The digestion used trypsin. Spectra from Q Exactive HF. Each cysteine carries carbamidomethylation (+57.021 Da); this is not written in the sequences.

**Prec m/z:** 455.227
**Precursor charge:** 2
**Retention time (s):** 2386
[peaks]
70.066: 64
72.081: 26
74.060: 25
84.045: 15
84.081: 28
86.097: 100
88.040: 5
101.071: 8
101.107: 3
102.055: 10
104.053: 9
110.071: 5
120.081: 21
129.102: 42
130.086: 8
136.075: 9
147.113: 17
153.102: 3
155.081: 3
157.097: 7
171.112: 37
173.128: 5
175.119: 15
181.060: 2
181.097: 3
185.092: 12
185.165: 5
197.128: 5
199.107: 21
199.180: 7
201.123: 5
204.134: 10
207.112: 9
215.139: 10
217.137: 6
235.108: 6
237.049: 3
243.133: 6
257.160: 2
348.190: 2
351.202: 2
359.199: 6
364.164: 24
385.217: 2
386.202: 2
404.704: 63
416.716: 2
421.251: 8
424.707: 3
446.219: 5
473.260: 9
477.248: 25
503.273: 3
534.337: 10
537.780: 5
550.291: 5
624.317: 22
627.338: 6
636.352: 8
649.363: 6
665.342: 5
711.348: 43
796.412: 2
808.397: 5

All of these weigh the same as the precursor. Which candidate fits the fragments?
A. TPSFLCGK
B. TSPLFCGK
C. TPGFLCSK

A
Matched b and y ions: 9 for A, 6 for B and 5 for C.

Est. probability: 0.99
Annotated peaks:
ion	m/z
P immonium	70.07
a1	74.06
K-NH3 immonium	84.08
L/I immonium	86.10
K immonium	101.11
F immonium	120.08
y1-H2O	129.10
y1-NH3	130.09
y1	147.11
int(PS-CO)	157.10
a2	171.11
b2-H2O	181.10
int(PS)	185.09
b2	199.11
y2	204.13
int(SF-CO)	207.11
int(SF)	235.11
int(SFL)	348.19
y3	364.16
y7²⁺	404.70
p-H2O²⁺	446.22
y4	477.25
y5	624.32
y6	711.35
y7	808.40